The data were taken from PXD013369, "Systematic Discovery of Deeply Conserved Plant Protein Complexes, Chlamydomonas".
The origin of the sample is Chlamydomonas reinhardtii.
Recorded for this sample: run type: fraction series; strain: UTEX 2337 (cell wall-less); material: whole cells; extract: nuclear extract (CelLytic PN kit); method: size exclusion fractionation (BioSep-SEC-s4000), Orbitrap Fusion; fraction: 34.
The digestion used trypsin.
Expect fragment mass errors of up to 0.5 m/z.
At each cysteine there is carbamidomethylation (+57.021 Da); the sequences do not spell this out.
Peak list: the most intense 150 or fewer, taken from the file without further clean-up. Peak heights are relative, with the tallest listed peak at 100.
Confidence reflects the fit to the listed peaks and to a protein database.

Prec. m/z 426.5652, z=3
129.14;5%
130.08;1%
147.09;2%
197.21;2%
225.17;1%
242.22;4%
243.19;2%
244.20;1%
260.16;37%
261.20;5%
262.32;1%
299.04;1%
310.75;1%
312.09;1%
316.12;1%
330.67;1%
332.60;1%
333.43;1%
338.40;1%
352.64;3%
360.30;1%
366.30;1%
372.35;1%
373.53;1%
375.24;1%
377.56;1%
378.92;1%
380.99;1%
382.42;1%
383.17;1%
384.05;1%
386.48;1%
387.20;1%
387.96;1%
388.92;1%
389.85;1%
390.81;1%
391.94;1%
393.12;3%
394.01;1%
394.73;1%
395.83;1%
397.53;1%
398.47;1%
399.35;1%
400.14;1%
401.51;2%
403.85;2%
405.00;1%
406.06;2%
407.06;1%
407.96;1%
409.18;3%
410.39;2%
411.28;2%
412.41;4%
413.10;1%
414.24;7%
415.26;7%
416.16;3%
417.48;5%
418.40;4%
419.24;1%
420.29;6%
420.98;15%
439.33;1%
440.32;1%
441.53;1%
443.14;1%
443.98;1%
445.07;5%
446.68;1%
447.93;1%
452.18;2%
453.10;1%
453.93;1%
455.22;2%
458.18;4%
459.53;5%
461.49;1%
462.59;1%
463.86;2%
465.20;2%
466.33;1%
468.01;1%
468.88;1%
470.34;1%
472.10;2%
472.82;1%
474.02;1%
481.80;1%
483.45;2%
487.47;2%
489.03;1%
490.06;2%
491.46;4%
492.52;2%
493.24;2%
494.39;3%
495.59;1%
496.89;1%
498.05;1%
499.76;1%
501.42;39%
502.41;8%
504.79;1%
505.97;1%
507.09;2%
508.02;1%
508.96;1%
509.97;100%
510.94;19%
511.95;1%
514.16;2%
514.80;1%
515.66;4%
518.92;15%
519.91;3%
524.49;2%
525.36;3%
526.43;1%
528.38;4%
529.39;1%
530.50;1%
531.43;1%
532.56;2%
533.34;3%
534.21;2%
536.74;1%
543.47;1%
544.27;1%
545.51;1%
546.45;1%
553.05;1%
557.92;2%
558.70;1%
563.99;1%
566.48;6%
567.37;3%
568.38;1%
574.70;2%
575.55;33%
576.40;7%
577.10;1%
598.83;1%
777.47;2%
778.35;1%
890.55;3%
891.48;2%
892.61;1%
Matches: {"KLATSMRDDLK": 0.99}
Molecular formula: C53H96N16O18S
Error: -5.6 ppm
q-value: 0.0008
Source protein: GIY-YIG domain-containing protein (Q06747)
Protein positions: 114-124
Observed mass: 1276.674 Da
Identified fragments:
- 509.97: b9++
- 501.42: b5+
- 260.16: y2+
- 575.55: y10++
- 420.98: precursor-H2O+++
- 518.92: y9++
- 502.41: b5+ M+1
- 414.24: b4+
- 129.14: y1-H2O+
- 777.47: y6+
- 147.09: y1+
- 778.35: y6+ M+1